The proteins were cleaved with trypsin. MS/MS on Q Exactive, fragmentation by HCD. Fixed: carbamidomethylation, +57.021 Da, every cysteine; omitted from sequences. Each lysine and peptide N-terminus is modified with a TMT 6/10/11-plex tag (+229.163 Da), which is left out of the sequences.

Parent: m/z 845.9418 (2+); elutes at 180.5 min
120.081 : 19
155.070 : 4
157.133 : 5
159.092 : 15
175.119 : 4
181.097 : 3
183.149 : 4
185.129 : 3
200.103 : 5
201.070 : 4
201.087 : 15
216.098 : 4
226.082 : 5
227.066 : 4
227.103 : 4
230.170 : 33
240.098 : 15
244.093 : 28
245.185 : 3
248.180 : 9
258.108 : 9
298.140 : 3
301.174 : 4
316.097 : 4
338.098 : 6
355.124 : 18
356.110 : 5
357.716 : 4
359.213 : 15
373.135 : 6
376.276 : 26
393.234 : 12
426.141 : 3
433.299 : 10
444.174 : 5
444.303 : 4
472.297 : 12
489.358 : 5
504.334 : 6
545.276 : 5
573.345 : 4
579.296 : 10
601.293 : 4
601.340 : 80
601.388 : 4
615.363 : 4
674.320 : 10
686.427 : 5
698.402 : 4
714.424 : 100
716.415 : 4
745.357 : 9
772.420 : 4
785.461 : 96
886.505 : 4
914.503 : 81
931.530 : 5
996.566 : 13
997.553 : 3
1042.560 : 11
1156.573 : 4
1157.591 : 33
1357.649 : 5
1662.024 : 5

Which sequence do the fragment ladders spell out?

Precursor record: m/z 845.9418 | charge 2+ | neutral mass 1689.869 Da.

Take a proton (1.007) as the start and read the b series from the N-terminus:
b1 359.213: +358.206 = E with the terminal +229.16
b2 472.297: +113.084 = L/I
b3 601.340: +129.043 = E
b4 714.424: +113.084 = L/I
b5 785.461: +71.037 = A
b6 914.503: +129.042 = E
b7 1042.560: +128.057 = Q
b8 1157.591: +115.031 = D
Going from the last b ion to the whole peptide (MH+ minus water): 515.27 = unidentified residues

These steps get as far as ELELAEQD(515.27 Da), leaving the gaps open. Mass does not tell L from I, so L stands for either.

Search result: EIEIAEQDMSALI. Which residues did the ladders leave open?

515.27: MSALI, 515.278 by calculation
Peptide mass: 1689.870 Da (calculated).

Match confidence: 0.99
Fragment assignments: {"245.19": "y2", "359.21": "b1", "472.30": "b2", "601.34": "b3", "714.42": "b4", "785.46": "b5", "914.50": "b6", "1042.56": "b7", "1157.59": "b8", "1357.65": "b10-H2O", "444.30": "a2", "573.35": "a3", "686.43": "a4", "886.51": "a6", "157.13": "internal IA-CO", "185.13": "internal IA", "201.09": "internal AE", "216.10": "internal QD-CO", "240.10": "internal EQ-H2O", "244.09": "internal QD", "258.11": "internal EQ", "355.12": "internal EQD-H2O", "373.14": "internal EQD", "444.17": "internal AEQD", "230.17": "tag ion"}